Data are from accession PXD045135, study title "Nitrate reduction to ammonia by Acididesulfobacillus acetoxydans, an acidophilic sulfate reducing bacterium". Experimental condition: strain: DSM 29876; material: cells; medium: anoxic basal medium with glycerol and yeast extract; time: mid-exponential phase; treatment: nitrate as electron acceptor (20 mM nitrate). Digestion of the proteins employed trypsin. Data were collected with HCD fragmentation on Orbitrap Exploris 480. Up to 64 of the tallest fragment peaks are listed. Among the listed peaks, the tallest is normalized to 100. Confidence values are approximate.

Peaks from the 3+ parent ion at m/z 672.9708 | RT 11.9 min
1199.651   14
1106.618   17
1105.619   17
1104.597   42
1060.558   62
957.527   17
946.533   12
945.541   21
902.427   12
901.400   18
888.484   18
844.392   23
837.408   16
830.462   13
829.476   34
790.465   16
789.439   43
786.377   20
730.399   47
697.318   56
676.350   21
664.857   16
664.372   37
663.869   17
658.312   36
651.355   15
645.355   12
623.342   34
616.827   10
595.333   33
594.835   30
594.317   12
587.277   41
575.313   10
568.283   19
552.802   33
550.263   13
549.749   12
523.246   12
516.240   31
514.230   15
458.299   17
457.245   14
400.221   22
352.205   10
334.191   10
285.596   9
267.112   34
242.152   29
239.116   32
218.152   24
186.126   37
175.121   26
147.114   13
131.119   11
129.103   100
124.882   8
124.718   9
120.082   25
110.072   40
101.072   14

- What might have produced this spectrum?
  HETSLEFNSADQAAGM[Oxidation]HR, probability 99%

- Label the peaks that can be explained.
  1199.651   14 none
1106.618   17 none
1105.619   17 none
1104.597   42 none
1060.558   62 none
957.527   17 none
946.533   12 none
945.541   21 none
902.427   12 none
901.400   18 y8
888.484   18 none
844.392   23 b7
837.408   16 y8-CH4SO
830.462   13 none
829.476   34 none
790.465   16 none
789.439   43 none
786.377   20 y7
730.399   47 none
697.318   56 b6
676.350   21 none
664.857   16 none
664.372   37 none
663.869   17 none
658.312   36 y6
651.355   15 none
645.355   12 none
623.342   34 none
616.827   10 none
595.333   33 none
594.835   30 none
594.317   12 y6-CH4SO
587.277   41 y5
575.313   10 none
568.283   19 b5
552.802   33 none
550.263   13 b5-H2O
549.749   12 b10-H2O++
523.246   12 b9++
516.240   31 y4
514.230   15 b9-H2O++
458.299   17 none
457.245   14 none
400.221   22 none
352.205   10 none
334.191   10 none
285.596   9 none
267.112   34 b2
242.152   29 none
239.116   32 a2
218.152   24 none
186.126   37 none
175.121   26 y1
147.114   13 none
131.119   11 none
129.103   100 none
124.882   8 none
124.718   9 none
120.082   25 Imm-F
110.072   40 Imm-H
101.072   14 Imm-Q
Likely interfering peptide: IQFQVGANKGQR/2 at m/z 673.38, with b2 at 242.152, y7 at 730.399, y8 at 829.476, y9 at 957.527, y10 at 1104.597